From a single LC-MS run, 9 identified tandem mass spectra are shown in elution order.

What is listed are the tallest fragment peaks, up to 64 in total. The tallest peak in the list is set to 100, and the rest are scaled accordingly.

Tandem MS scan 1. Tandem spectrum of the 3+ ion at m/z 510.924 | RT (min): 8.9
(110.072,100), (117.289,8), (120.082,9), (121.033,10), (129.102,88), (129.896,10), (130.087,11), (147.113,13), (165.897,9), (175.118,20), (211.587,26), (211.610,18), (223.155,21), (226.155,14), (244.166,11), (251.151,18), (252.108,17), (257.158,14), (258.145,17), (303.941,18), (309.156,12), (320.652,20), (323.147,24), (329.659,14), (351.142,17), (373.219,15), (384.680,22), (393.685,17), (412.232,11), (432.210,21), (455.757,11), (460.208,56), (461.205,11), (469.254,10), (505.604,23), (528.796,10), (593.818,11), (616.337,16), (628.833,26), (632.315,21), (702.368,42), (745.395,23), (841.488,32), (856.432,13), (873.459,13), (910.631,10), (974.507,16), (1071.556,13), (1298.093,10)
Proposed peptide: HNAHPTQIYGHQK
Certainty: 99%
Formula: C67H99N23O19
Measured neutral mass: 1529.750 Da
Peak assignments: imm(H) 110.072 | y1-H2O 129.102 | y1-NH3 130.087 | y1 147.113 | b2 252.108 | y2-NH3 258.145 | b6-H2O 2+ 320.652 | b3 323.147 | b6 2+ 329.659 | b7-H2O 2+ 384.680 | b7 2+ 393.685 | y3 412.232 | a4 432.210 | b4 460.208 | y4 469.254 | y5 632.315 | y6 745.395 | y7-NH3 856.432 | y7 873.459 | y8 974.507 | y9 1071.556

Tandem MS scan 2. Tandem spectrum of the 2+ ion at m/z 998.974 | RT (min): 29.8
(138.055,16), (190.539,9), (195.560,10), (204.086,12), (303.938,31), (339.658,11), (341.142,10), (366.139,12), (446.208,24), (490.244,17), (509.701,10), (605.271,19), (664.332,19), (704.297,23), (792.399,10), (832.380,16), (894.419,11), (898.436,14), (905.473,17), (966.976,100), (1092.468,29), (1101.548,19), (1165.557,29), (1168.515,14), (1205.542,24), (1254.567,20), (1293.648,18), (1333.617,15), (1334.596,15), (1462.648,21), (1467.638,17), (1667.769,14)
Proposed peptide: AMKDEEKMELQEM(ox)QLK
Certainty: 90%
Formula: C82H141N21O30S3
Measured neutral mass: 1995.933 Da
Peak assignments: b4 446.208 | y5 664.332 | b6 704.297 | y6 792.399 | b7 832.380 | y7 905.473 | prec-CH4SO 2+ 966.976 | b9 1092.468 | y9 1165.557 | b10 1205.542 | y10 1293.648 | b11 1333.617 | b12 1462.648

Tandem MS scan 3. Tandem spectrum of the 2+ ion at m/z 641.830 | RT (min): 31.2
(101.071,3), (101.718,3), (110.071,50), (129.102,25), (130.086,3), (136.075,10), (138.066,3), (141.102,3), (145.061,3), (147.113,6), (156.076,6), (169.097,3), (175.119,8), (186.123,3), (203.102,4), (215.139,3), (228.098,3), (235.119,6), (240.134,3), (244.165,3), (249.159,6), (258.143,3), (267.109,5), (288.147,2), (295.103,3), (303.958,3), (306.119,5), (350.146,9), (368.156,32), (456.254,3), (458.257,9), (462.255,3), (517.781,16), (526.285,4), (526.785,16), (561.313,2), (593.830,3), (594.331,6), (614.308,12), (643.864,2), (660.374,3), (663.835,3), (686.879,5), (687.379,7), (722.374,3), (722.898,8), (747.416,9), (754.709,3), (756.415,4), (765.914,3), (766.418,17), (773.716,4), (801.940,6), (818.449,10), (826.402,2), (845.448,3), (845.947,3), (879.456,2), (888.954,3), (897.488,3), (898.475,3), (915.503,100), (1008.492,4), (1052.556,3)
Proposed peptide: TEHPASVVTWR
Certainty: 99%
Formula: C57H87N17O17
Measured neutral mass: 1281.645 Da
Peak assignments: imm(H) 110.071 | int. PA-CO 141.102 | int. PA 169.097 | y1 175.119 | a2 203.102 | int. HP 235.119 | int. ASV-H2O 240.134 | int. ASV 258.143 | int. EH 267.109 | b3-H2O 350.146 | b3 368.156 | y8 2+ 458.257 | y9-H2O 2+ 517.781 | y9 2+ 526.785 | y4 561.313 | y5 660.374 | y6 747.416 | y7 818.449 | y8-H2O 897.488 | y8-NH3 898.475 | y8 915.503 | y9 1052.556

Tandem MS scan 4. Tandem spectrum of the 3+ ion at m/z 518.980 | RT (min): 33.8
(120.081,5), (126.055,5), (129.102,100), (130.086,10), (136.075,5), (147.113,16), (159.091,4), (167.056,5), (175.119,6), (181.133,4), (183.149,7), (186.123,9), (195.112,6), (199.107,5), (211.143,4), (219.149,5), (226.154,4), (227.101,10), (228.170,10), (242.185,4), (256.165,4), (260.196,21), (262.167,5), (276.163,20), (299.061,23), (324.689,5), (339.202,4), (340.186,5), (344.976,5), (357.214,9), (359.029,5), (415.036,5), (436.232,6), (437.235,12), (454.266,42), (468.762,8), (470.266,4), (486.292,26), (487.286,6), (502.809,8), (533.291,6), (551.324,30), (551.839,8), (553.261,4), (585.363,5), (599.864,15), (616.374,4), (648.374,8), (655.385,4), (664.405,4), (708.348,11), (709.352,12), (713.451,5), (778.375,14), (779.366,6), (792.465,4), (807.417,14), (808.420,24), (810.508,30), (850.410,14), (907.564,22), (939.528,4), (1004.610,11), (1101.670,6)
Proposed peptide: KVEPPPPPKVPEIK
Certainty: 99%
Formula: C74H123N17O19
Measured neutral mass: 1553.918 Da
Peak assignments: y1-H2O 129.102 | y1-NH3 130.086 | y1 147.113 | int. PP 195.112 | int. EP-CO 199.107 | b2-NH3 211.143 | int. PK 226.154 | int. EP 227.101 | b2 228.170 | y2-H2O 242.185 | y2 260.196 | b5 2+ 276.163 | b6 2+ 324.689 | b3-H2O 339.202 | b3-NH3 340.186 | b3 357.214 | b4-NH3 437.235 | b4 454.266 | y4 486.292 | y9 2+ 502.809 | b5 551.324 | y5 585.363 | y11 2+ 599.864 | b6 648.374 | y12-H2O 2+ 655.385 | int. PKVPEI 664.405 | y6 713.451 | y7 810.508 | y8 907.564 | y9 1004.610 | y10 1101.670

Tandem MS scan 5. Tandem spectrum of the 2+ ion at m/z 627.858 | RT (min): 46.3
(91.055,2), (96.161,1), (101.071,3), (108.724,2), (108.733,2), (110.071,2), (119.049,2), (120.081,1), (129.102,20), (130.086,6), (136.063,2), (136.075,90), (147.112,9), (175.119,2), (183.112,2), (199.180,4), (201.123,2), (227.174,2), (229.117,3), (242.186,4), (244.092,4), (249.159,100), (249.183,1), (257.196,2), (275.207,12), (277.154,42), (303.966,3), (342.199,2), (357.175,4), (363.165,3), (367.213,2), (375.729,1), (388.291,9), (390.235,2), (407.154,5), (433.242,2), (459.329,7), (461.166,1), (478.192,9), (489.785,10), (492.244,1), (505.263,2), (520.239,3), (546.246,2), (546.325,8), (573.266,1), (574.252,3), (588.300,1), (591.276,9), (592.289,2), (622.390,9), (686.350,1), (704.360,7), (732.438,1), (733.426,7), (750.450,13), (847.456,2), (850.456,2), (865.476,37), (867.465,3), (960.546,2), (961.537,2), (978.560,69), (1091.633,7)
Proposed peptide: YLLDQYALKK
Certainty: 99%
Formula: C60H95N13O16
Measured neutral mass: 1253.701 Da
Peak assignments: imm(Q) 101.071 | y1-H2O 129.102 | y1-NH3 130.086 | imm(Y) 136.075 | y1 147.112 | int. LL-CO 199.180 | int. LD-CO 201.123 | int. LL 227.174 | int. LD 229.117 | int. LK 242.186 | int. DQ 244.092 | a2 249.159 | y2-H2O 257.196 | y2 275.207 | b2 277.154 | int. LLD 342.199 | int. LDQ 357.175 | int. QYA 363.165 | y6-NH3 2+ 367.213 | y6 2+ 375.729 | y3 388.291 | b3 390.235 | int. DQY 407.154 | y7 2+ 433.242 | y4 459.329 | int. DQYA 478.192 | y8 2+ 489.785 | b4 505.263 | int. LDQY 520.239 | y9 2+ 546.325 | y5 622.390 | y6-NH3 733.426 | y6 750.450 | y7 865.476 | y8-H2O 960.546 | y8-NH3 961.537 | y8 978.560

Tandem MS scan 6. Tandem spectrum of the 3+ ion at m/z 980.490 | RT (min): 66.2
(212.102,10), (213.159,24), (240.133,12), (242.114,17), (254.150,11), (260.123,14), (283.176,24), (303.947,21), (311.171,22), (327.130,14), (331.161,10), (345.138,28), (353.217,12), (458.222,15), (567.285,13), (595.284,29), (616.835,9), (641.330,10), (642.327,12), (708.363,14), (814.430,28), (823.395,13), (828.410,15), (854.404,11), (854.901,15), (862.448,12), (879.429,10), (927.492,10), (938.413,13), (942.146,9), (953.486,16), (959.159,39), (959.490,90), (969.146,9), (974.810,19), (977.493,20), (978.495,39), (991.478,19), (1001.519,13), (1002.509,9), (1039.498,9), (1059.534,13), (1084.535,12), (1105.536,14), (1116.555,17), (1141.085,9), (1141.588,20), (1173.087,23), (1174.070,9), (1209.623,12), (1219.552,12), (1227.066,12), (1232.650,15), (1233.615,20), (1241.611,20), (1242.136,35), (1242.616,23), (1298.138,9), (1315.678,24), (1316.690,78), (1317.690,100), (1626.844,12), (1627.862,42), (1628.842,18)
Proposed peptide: DTQLHLDDALRGQEDLKEQLAM(ox)VER
Certainty: 90%
Formula: C122H203N37O45S
Measured neutral mass: 2938.448 Da
Peak assignments: b3-H2O 327.130 | b3 345.138 | b4 458.222 | a5 567.285 | b5 595.284 | y10 2+ 616.835 | b6 708.363 | b7 823.395 | b15 2+ 854.404 | b15 2+ iso1 854.901 | y7 862.448 | b8 938.413 | y24 3+ 942.146 | prec-NH3 3+ 974.810 | y8 991.478 | y17 2+ 1001.519 | b18 2+ 1039.498 | y19 2+ 1116.555 | y20-CH4SO 2+ 1141.085 | y20-CH4SO 2+ iso1 1141.588 | y20 2+ 1173.087 | y21-CH4SO 2+ 1209.623 | y10 1232.650 | y21 2+ 1241.611 | y22 2+ 1298.138

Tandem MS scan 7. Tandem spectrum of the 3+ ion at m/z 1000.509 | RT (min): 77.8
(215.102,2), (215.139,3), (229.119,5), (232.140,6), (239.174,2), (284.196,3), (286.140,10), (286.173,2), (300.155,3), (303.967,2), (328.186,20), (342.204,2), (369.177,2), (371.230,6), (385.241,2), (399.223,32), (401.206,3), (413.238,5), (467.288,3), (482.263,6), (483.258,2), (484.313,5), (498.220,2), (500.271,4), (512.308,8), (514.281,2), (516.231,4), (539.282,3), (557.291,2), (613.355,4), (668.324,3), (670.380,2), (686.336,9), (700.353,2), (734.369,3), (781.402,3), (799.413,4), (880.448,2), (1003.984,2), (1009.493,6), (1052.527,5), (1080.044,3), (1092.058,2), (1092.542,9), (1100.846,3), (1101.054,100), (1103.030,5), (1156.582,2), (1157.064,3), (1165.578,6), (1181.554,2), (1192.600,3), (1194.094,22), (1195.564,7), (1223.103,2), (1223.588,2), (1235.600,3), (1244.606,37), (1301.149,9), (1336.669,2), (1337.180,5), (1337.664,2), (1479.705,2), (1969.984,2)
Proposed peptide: LDVAITGEPPPTATWLRGDEVFTATEGR
Certainty: 99%
Formula: C133H207N35O44
Measured neutral mass: 2998.505 Da
Peak assignments: int. DV 215.102 | int. IT 215.139 | b2 229.119 | y2 232.140 | int. VAI 284.196 | int. DVA 286.140 | int. AIT 286.173 | b3 328.186 | a4 371.230 | b4 399.223 | int. ITGE 401.206 | a5 484.313 | b5 512.308 | b6 613.355 | b7 670.380 | b8-H2O 781.402 | b8 799.413 | y8 880.448 | y18 2+ 1003.984 | y9 1009.493 | y19 2+ 1052.527 | y20-H2O 2+ 1092.058 | y20-NH3 2+ 1092.542 | y20 2+ 1101.054 | y21-H2O 2+ 1156.582 | y21-NH3 2+ 1157.064 | y21 2+ 1165.578 | y11 1181.554 | y22 2+ 1194.094 | y23-H2O 2+ 1235.600 | y23 2+ 1244.606 | y24 2+ 1301.149 | y25 2+ 1336.669 | y25 2+ iso1 1337.180 | y12 1337.664

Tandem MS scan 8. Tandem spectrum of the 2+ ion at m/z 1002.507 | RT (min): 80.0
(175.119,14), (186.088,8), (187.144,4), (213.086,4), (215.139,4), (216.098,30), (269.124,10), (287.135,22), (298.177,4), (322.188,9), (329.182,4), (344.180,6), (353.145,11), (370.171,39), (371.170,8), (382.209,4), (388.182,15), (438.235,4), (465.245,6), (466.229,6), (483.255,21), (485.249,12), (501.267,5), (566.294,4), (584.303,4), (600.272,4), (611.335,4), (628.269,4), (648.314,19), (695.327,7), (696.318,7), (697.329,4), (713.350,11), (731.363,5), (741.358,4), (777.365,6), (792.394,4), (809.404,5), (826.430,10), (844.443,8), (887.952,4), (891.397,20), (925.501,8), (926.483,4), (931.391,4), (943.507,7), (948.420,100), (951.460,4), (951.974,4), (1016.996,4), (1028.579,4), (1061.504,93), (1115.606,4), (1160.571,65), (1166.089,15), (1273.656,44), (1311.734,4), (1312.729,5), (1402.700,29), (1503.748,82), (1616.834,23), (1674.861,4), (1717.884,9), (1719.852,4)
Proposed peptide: TNATITELVIGNEYYFR
Certainty: 99%
Formula: C91H138N22O29
Measured neutral mass: 2002.999 Da
Peak assignments: y1 175.119 | int. NA 186.088 | int. TI-CO 187.144 | int. TI 215.139 | b2 216.098 | b3-H2O 269.124 | b3 287.135 | y2 322.188 | int. ITE 344.180 | b4-H2O 370.171 | b4 388.182 | b5-H2O 483.255 | y3 485.249 | b5 501.267 | b6-H2O 584.303 | y4 648.314 | b7-H2O 713.350 | b7 731.363 | b8-H2O 826.430 | b8 844.443 | y6 891.397 | b9-H2O 925.501 | b9-NH3 926.483 | y7-NH3 931.391 | b9 943.507 | y7 948.420 | y16 2+ 951.974 | y8 1061.504 | y9 1160.571 | y10 1273.656 | y11 1402.700 | y12 1503.748 | y13 1616.834 | y14 1717.884

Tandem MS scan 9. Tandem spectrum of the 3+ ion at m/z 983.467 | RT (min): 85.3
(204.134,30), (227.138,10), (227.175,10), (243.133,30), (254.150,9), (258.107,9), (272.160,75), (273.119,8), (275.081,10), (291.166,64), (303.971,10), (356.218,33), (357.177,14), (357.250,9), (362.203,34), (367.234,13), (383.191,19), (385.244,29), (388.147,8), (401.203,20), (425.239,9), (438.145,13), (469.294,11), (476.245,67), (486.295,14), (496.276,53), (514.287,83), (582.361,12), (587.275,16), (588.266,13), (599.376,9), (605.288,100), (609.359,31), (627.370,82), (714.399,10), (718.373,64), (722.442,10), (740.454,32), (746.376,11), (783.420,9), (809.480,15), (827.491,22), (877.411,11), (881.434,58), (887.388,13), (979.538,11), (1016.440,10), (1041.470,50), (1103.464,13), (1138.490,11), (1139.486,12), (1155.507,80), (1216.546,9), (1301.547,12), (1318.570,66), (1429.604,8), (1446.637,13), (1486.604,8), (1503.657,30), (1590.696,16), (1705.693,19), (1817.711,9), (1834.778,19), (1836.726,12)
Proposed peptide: SAILEILSSTVEDSGQYNC(cam)YIENASGK
Certainty: 99%
Formula: C125H198N32O48S
Measured neutral mass: 2947.379 Da
Peak assignments: y2 204.134 | int. IL 227.175 | int. LE 243.133 | b3-H2O 254.150 | b3 272.160 | int. SGQ 273.119 | int. NC(cam) 275.081 | y3 291.166 | int. ILE 356.218 | int. IEN 357.177 | a4 357.250 | y4 362.203 | b4-H2O 367.234 | b4 385.244 | int. DSGQ 388.147 | int. YNC(cam) 438.145 | y5 476.245 | a5 486.295 | b5-H2O 496.276 | b5 514.287 | y6-H2O 587.275 | y6-NH3 588.266 | a6 599.376 | y6 605.288 | b6-H2O 609.359 | b6 627.370 | y7 718.373 | b7-H2O 722.442 | b7 740.454 | b8-H2O 809.480 | b8 827.491 | y8 881.434 | y9 1041.470 | y10-NH3 1138.490 | y10-NH3 iso1 1139.486 | y10 1155.507 | y11-NH3 1301.547 | y11 1318.570 | y12-NH3 1429.604 | y12 1446.637 | y13 1503.657 | y14 1590.696 | y15 1705.693 | y16-NH3 1817.711

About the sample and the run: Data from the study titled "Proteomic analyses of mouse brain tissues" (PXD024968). Species sampled: Mus musculus. The study examines brain proteome changes in a creatine transporter (Slc6a8) knockout mouse model of creatine transporter deficiency and the effect of intranasal dodecyl creatine ester treatment. Label-free proteomics was done on cortex, hippocampus, cerebellum, brain stem and muscle from wild-type, vehicle-treated knockout and treated knockout mice (8 per group). This run set holds vehicle-treated knockout and wild-type mice. Protease used: trypsin. Spectra were acquired by HCD fragmentation; the instrument was Q Exactive HF.